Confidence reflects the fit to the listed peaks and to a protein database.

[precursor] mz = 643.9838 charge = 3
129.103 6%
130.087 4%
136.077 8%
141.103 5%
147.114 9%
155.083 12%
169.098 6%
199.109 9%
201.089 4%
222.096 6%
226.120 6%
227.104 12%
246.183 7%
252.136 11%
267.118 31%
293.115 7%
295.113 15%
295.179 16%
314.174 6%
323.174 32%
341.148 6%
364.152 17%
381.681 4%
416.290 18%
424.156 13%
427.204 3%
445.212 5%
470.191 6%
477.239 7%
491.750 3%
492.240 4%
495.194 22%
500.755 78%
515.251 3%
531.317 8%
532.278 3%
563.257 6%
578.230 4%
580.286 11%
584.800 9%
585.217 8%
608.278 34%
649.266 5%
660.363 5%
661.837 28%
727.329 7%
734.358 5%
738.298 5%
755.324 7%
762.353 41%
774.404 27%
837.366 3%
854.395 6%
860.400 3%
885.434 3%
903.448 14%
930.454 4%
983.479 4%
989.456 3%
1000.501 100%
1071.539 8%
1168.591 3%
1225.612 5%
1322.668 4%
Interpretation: MYEALPGPAPENEDGLVK
Estimated confidence: confident, 99%
Modifications: none | Elemental formula: C85H132N20O29S | Theoretical neutral mass: 1928.9190 Da | Precursor mass error: +5.5 ppm | Matched intensity: 88% | From protein: PiggyBac transposable element-derived protein 1 (PGBD1, Q96JS3) | Taxon: Homo sapiens | Measured neutral mass: 1928.930 Da | Residues the ladder does not order: M1-Y2, G15-L16
Fragment assignments:
129.103 6% = y1-H2O
130.087 4% = y1-NH3
136.077 8% = immonium Y
141.103 5% = internal PA-CO
147.114 9% = y1
155.083 12% = internal PG
169.098 6% = internal PA
199.109 9% = internal PE-CO
201.089 4% = internal EA
222.096 6% = none
226.120 6% = internal GPA
227.104 12% = internal PE
246.183 7% = y2
252.136 11% = internal PGP
267.118 31% = a2
293.115 7% = internal YE
295.113 15% = b2
295.179 16% = none
314.174 6% = internal EAL
323.174 32% = internal PGPA
341.148 6% = internal PEN
364.152 17% = internal YEA
381.681 4% = none
416.290 18% = y4
424.156 13% = b3
427.204 3% = none
445.212 5% = none
470.191 6% = internal PENE
477.239 7% = internal YEAL
491.750 3% = y9-H2O 2+
492.240 4% = y9-NH3 2+
495.194 22% = b4
500.755 78% = y9 2+
515.251 3% = none
531.317 8% = y5
532.278 3% = none
563.257 6% = none
578.230 4% = none
580.286 11% = a5
584.800 9% = y11 2+
585.217 8% = internal PENED
608.278 34% = b5
649.266 5% = none
660.363 5% = y6
661.837 28% = y13 2+
727.329 7% = none
734.358 5% = a7
738.298 5% = none
755.324 7% = none
762.353 41% = b7
774.404 27% = y7
837.366 3% = none
854.395 6% = none
860.400 3% = none
885.434 3% = y8-H2O
903.448 14% = y8
930.454 4% = none
983.479 4% = y9-NH3
989.456 3% = none
1000.501 100% = y9
1071.539 8% = y10
1168.591 3% = y11
1225.612 5% = y12
1322.668 4% = y13

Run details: The sample analysed here came from Homo sapiens. Proteolysis was carried out with trypsin. Method used for fragmentation: HCD.